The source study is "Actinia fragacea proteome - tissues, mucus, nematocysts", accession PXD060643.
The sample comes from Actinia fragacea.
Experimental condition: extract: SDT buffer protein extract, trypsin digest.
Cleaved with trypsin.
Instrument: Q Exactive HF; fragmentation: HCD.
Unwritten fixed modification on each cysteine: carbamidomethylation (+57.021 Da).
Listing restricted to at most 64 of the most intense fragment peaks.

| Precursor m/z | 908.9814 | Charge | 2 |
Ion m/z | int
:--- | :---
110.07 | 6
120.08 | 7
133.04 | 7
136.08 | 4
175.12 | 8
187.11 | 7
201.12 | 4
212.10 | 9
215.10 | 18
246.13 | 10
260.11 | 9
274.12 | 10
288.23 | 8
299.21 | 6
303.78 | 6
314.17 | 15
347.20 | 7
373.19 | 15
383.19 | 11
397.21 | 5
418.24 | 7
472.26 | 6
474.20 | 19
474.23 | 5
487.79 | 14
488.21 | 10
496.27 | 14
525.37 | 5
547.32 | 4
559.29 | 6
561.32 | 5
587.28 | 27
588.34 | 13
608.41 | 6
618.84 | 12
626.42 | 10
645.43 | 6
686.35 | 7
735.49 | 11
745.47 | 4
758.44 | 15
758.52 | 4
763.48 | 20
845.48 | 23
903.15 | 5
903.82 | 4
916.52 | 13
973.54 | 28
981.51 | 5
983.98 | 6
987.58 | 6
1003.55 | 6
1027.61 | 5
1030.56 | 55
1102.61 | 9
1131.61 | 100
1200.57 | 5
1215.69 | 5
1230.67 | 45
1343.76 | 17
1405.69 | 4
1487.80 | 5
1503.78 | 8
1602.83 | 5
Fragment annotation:
1131.61 y13
1030.56 y12
1230.67 y14
973.54 y11
587.28 b5
845.48 y9
474.20 b4
215.10 b2
1343.76 y15
373.19 internal-VCL
314.17 b3
758.44 y8
588.34 y6
916.52 y10
246.13 internal-CL-CO
274.12 internal-CL
260.11 internal-VC
1503.78 y16
175.12 y1
418.24 y4
686.35 b6
347.20 y3
187.11 a2
133.04 C(cam) immonium
559.29 a5
472.26 internal-VVCL
474.23 internal-CLVT
201.12 internal-VT
Proposed peptide: DVVCLVTGGASGLGLATAR (0.99)
Mods: only the fixed ones
Calculated monoisotopic mass: 1815.9513 Da
Cleavages seen: 14 of 18
Order taken from the database: D1-V2, G12-L13, G14-L15, T17-A18